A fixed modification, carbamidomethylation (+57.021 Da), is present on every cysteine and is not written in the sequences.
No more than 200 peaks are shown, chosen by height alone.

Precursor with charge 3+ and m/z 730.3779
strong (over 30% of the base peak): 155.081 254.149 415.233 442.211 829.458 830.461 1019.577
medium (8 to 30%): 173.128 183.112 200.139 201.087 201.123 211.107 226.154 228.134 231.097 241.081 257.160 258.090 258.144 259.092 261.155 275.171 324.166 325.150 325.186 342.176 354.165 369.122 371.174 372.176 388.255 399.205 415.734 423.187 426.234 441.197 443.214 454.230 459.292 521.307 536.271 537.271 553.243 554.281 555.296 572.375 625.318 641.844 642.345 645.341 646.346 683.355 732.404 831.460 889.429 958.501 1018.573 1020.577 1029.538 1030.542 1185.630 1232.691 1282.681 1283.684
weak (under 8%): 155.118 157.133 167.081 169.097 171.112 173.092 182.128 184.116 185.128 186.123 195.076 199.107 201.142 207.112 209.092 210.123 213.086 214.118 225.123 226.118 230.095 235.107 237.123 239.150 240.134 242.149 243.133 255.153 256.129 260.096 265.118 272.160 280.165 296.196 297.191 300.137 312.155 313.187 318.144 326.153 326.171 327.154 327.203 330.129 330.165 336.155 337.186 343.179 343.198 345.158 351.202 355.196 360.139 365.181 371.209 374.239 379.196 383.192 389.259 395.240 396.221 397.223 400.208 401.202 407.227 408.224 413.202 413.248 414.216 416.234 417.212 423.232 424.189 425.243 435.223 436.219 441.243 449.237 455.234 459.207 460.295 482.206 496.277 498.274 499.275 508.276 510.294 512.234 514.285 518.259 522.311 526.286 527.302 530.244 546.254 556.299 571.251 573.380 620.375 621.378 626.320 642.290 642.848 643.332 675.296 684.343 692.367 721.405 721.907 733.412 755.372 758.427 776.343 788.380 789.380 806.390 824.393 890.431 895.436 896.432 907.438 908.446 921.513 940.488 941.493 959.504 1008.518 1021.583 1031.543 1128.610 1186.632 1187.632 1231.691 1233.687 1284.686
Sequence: EELSLAYTPGVAEPCLAIQK
P(correct): 99%
Other candidates: none
Molecular formula: C97H157N23O32S
Matched intensity: 52%
Protein: Malic protein NAD-binding protein (Cthe_0344, A3DCA3)
Residues: 30-49
Taxon: Acetivibrio thermocellus
Fragment ions: a2 at 231.097; b2-H2O at 241.081; internal PGV at 254.149; internal PGV iso1 at 255.153; internal TPG at 256.129; y2-H2O at 257.160; y2-NH3 at 258.144; b2 at 259.092; b2 iso1 at 260.096; internal SLA at 272.160; y2 at 275.171; internal ELS-H2O at 312.155; internal AIQ at 313.187; internal AYT-H2O at 318.144; internal PGVA at 325.186; internal ELS at 330.165; internal AYT at 336.155; internal CLA at 345.158; b3-H2O at 354.165; internal TPGV at 355.196; internal PCL at 371.174; internal PCL iso1 at 372.176; y3 at 388.255; y3 iso1 at 389.259; y7(2+) at 415.233; y7(2+) iso1 at 415.734; y7(2+) iso2 at 416.234; internal SLAY at 435.223; b4-H2O at 441.197; internal PCLA at 442.211; internal PCLA iso1 at 443.214; internal LAYT at 449.237; internal PGVAE at 454.230; internal PGVAE iso1 at 455.234; b4 at 459.207; y4 at 459.292; y4 iso1 at 460.295; b5-H2O at 554.281; internal PCLAI at 555.296; internal PCLAI iso1 at 556.299; y5 at 572.375; y5 iso1 at 573.380; b6-H2O at 625.318; b6-H2O iso1 at 626.320; y12(2+) at 641.844; y12(2+) iso1 at 642.345; y12(2+) iso2 at 642.848; b6 at 643.332; y13-H2O(2+) at 683.355; y13(2+) at 692.367; y6 at 732.404; y6 iso1 at 733.412; b7-H2O at 788.380; b7-H2O iso1 at 789.380; b7 at 806.390; y7 at 829.458; y7 iso1 at 830.461; y7 iso2 at 831.460; b8-H2O at 889.429; b8-H2O iso1 at 890.431; b8 at 907.438; b8 iso1 at 908.446; y8-H2O at 940.488; y8-H2O iso1 at 941.493; y8 at 958.501; y8 iso1 at 959.504; y9 at 1029.538; y9 iso1 at 1030.542; y9 iso2 at 1031.543; y10 at 1128.610; y11 at 1185.630; y11 iso1 at 1186.632; y11 iso2 at 1187.632; y12 at 1282.681; y12 iso1 at 1283.684; y12 iso2 at 1284.686
Another precursor seems to contribute: QVNVPAMVVFINK, 2+, precursor 729.91. Ions: b2 at 228.134; y2 at 261.155; b3 at 342.176; y3 at 374.239; b4 at 441.243; y4 at 521.307; y5 at 620.375; y9 at 1018.573; y11 at 1231.691

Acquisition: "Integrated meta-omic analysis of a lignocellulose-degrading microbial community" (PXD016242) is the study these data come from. The sample: organism: SEM1b microbial consortium (Ruminiclostridium thermocellum, Coprothermobacter proteolyticus, Methanothermobacter thermautotrophicus and others); material: cells from culture; medium: spruce cellulose medium; time: 13 h. Digestion protease: trypsin. Peptides were fragmented with HCD and the spectra were recorded on Q Exactive.